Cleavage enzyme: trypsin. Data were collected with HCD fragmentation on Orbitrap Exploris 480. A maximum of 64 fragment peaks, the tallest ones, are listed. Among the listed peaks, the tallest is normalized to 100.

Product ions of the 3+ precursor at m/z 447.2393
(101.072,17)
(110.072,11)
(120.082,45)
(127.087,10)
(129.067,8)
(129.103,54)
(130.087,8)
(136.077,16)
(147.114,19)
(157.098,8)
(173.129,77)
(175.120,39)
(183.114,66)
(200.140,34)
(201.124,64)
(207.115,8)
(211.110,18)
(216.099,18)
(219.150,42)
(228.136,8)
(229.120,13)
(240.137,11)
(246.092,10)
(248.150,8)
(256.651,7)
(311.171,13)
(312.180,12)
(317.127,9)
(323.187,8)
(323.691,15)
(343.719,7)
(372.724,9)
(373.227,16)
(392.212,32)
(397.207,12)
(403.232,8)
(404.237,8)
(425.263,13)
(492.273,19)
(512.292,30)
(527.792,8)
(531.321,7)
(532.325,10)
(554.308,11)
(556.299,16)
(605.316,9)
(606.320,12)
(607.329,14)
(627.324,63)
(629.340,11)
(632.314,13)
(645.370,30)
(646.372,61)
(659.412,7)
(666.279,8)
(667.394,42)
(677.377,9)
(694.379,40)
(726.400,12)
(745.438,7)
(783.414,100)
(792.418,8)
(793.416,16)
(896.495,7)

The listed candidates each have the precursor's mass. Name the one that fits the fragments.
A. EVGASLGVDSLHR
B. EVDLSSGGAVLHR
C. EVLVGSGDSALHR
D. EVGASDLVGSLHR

Answer: A
The matched b and y ions number 14 for A, 5 for B, 5 for C and 10 for D.

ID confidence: 0.99
Ions assigned: imm H (110.07) | y1 (175.12) | a2 (201.12) | b2-H2O (211.11) | int(GAS) (216.10) | int(VGA) (228.14) | b2 (229.12) | y4^2 (256.65) | y2 (312.18) | y7^2 (392.21) | y3 (425.26) | y9^2 (492.27) | y4 (512.29) | y10^2 (527.79) | y11^2 (556.30) | y5 (627.32) | y6 (726.40) | y7 (783.41) | y8 (896.50)